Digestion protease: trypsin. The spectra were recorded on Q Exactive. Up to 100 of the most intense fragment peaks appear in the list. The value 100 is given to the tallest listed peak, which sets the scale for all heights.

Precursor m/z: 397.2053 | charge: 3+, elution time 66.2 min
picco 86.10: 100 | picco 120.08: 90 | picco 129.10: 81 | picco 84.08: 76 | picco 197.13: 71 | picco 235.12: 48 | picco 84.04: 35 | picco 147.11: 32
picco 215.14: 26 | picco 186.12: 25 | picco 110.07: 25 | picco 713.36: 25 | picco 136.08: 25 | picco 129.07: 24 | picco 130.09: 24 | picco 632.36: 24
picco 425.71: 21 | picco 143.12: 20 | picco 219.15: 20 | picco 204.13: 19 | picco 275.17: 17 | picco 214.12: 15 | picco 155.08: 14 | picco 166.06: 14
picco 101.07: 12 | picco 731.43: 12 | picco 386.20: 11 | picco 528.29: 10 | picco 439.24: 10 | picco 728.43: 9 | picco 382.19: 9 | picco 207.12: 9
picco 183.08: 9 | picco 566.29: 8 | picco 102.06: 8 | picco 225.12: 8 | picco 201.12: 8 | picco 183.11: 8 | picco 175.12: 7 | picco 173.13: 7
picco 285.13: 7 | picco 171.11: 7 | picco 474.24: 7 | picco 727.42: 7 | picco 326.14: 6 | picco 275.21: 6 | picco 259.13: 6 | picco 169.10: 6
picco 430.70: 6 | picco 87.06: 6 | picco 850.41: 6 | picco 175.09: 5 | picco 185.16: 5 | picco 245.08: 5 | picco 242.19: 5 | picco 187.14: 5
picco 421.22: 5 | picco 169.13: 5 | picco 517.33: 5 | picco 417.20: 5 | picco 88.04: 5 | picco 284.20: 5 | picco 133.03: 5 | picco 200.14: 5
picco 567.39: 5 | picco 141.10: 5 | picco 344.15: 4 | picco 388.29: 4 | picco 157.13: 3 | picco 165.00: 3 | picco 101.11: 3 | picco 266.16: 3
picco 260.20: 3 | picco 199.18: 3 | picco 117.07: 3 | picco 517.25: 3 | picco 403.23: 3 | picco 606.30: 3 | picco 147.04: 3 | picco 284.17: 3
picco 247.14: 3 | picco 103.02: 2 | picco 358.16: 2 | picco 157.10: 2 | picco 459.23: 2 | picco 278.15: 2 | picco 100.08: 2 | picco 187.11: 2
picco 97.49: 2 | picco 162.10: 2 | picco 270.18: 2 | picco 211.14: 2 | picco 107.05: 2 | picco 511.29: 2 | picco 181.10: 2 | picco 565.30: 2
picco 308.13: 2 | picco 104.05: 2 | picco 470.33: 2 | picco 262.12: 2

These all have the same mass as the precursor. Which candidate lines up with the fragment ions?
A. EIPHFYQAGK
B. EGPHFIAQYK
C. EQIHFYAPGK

The peptide is EIPHFYQAGK (A).

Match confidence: 0.99
Peak identities:
147.11,y1
204.13,y2
275.17,y3
403.23,y4
566.29,y5
713.36,y6
850.41,y7
425.71,y7²⁺
474.24,y8²⁺
129.10,y1-H2O
130.09,y1-NH3
186.12,y2-H2O
187.11,y2-NH3
386.20,y4-NH3
417.20,y7-NH3²⁺
225.12,b2-H2O
606.30,b5-H2O
102.06,a1
215.14,a2
382.19,PHF internal
84.04,imm. E-H2O
84.08,imm. K-NH3
86.10,imm. L/I
101.07,imm. Q
101.11,imm. K
110.07,imm. H
120.08,imm. F
136.08,imm. Y